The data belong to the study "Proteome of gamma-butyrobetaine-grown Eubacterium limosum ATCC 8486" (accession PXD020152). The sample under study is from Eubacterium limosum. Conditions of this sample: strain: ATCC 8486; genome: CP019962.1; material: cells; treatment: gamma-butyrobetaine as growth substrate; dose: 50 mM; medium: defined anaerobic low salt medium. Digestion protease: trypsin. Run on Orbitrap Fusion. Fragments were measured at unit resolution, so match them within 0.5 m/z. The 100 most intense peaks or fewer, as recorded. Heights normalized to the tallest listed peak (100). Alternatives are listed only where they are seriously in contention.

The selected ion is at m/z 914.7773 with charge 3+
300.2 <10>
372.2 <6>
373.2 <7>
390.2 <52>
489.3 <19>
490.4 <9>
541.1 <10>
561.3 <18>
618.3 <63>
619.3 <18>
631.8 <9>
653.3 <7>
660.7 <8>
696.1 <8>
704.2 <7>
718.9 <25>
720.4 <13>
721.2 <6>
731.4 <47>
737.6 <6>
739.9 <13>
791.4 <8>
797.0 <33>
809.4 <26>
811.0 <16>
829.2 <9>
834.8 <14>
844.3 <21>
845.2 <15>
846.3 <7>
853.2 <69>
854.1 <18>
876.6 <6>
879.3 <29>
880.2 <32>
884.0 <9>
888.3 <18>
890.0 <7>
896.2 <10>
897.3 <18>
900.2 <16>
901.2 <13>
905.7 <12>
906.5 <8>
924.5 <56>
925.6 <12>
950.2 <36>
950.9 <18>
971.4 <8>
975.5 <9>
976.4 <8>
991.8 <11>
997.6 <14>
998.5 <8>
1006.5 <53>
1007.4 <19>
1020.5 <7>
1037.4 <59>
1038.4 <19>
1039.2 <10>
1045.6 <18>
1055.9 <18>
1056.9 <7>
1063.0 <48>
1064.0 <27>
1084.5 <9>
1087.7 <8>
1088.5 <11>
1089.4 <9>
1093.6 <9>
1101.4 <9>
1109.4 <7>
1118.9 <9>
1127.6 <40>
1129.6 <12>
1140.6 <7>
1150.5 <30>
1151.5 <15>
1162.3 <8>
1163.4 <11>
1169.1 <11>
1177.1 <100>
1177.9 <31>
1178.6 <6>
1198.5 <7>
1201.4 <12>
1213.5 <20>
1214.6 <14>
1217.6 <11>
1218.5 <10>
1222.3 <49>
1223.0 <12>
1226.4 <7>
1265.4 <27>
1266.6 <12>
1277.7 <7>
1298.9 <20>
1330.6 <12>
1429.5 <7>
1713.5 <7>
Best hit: GIEPQQDGVILDGSDMNEIIEVNEK
Estimated probability: 99%
Molecular formula: C115H188N30O45S
Theoretical neutral mass: 2741.3066 Da
Precursor mass error: +1.3 ppm
Share of listed intensity explained: 53%
Backbone bonds with an ion: 13 of 24
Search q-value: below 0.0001
Neutral mass: 2741.310 Da
Peak assignments: 300.2 -> b3, 372.2 -> y3-H2O, 373.2 -> y3-NH3, 390.2 -> y3, 489.3 -> y4, 618.3 -> y5, 619.3 -> y5 iso1, 653.3 -> b6, 731.4 -> y6, 797.0 -> y14++, 844.3 -> y7, 853.2 -> y15++, 876.6 -> b17-H2O++, 924.5 -> b9, 925.6 -> b9 iso1, 950.2 -> b18++, 997.6 -> b19-H2O++, 1006.5 -> b19++, 1020.5 -> b10-NH3, 1037.4 -> b10, 1038.4 -> b10 iso1, 1045.6 -> y19++, 1063.0 -> b20++, 1087.7 -> y9, 1109.4 -> y20++, 1127.6 -> b21++, 1150.5 -> b11, 1151.5 -> b11 iso1, 1177.1 -> b22++, 1222.3 -> y22++, 1277.7 -> y23-H2O++, 1298.9 -> b24++